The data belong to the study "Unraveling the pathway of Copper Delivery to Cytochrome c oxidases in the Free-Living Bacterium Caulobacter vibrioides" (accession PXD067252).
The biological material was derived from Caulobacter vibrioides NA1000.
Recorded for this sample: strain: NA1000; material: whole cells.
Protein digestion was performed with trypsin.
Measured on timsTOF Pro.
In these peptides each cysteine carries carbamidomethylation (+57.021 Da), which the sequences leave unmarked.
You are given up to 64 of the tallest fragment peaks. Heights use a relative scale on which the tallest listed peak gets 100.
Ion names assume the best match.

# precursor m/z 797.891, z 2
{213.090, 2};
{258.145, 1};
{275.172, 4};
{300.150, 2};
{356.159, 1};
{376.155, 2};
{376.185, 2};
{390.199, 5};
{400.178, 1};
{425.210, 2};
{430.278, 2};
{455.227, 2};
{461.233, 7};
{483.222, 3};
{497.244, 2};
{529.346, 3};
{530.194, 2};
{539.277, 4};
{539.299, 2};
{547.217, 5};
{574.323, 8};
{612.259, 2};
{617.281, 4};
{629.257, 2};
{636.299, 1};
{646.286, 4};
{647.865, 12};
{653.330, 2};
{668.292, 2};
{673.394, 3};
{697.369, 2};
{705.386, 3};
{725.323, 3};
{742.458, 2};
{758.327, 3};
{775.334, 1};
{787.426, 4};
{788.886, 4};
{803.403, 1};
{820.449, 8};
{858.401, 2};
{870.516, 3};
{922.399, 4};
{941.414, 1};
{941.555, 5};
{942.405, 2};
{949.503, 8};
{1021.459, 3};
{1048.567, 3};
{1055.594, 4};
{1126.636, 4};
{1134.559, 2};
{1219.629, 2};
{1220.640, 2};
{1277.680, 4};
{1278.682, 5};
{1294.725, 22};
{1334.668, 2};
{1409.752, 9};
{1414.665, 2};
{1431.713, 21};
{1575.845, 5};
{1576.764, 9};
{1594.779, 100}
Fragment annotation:
* 275.172 = y(2) +QK
* 390.199 = y(3) +D
* 461.233 = y(4) +A
* 574.323 = y(5) +I
* 673.394 = y(6) +V
* 820.449 = y(7) +F
* 949.503 = y(8) +E
* 1048.567 = y(9) +V
* 1219.629 = y(11) +GN
* 1334.668 = y(12) +D
* 1431.713 = y(13) +P
* 376.155 = b(3) +YPD
* 547.217 = b(5) +GN
* 646.286 = b(6) +V
* 775.334 = b(7) +E
* 922.399 = b(8) +F
* 1021.459 = b(9) +V
* 1134.559 = b(10) +I
* 258.145 = y(2)-NH3
* 1414.665 = y(13)-NH3
* 530.194 = b(5)-NH3
* 629.257 = b(6)-NH3
* 788.886 = precursor-H2O++
* 1594.779 = precursor
* 483.222 = PDGNV internal
* 1220.640 = y(11) iso1
Candidate peptides:
1. YPDGNVEFVIADQK [very high]
Modified residues: none
Formula: C72H107N17O24
Bonds covered: 11 of 13
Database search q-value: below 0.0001
Protein match: Cytochrome c-type biogenesis protein CcmE (ccmE, B8H1L5)
Protein's organism: Caulobacter vibrioides
Probably mixed in: LADPAANAQNVVALAR, 2+, precursor 797.44. Ions: y(4) 430.278, y(5) 529.346, b(7) 653.330, y(7) 742.458, y(8) 870.516, y(9) 941.555, y(10) 1055.594, y(11) 1126.636, y(13) 1294.725, y(14) 1409.752